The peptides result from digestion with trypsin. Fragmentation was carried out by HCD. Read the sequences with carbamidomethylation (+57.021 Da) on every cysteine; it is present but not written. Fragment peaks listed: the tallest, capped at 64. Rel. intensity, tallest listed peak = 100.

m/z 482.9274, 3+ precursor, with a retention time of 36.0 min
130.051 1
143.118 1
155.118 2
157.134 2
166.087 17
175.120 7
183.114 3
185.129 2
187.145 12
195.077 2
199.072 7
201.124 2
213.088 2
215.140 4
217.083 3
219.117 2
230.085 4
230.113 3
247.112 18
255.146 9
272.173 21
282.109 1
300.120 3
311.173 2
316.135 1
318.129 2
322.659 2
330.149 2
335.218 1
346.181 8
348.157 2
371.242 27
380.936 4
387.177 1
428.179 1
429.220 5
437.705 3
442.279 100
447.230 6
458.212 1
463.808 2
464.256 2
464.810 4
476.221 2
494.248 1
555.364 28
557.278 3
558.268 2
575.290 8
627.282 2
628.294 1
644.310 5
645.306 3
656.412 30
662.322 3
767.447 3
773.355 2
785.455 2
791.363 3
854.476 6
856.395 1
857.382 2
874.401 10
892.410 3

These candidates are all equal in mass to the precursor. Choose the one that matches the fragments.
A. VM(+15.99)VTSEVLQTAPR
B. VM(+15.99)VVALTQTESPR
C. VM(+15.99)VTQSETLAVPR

C

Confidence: 0.99
Assignments: y1 175.120 | y2 272.173 | y3 371.242 | y4 442.279 | y5 555.364 | y6 656.412 | y7 785.455 | b2 247.112 | b3 346.181 | b4 447.230 | b5 575.290 | b6 662.322 | b7 791.363 | b8 892.410 | y2-NH3 255.146 | y7-H2O 767.447 | y8-H2O 854.476 | b2-CH4SO 183.114 | b4-H2O 429.220 | b5-H2O 557.278 | b6-H2O 644.310 | b7-H2O 773.355 | b8-H2O 874.401 | a2 219.117 | int LA-CO 157.134 | int LA 185.129 | int TL-CO 187.145 | int SE-H2O 199.072 | int VT 201.124 | int TL 215.140 | int SE 217.083 | int TQ 230.113 | int SET-H2O 300.120 | int SET 318.129 | int M(+15.99)VT-H2O 330.149 | int M(+15.99)VT 348.157 | int M(+15.99)VTQ 476.221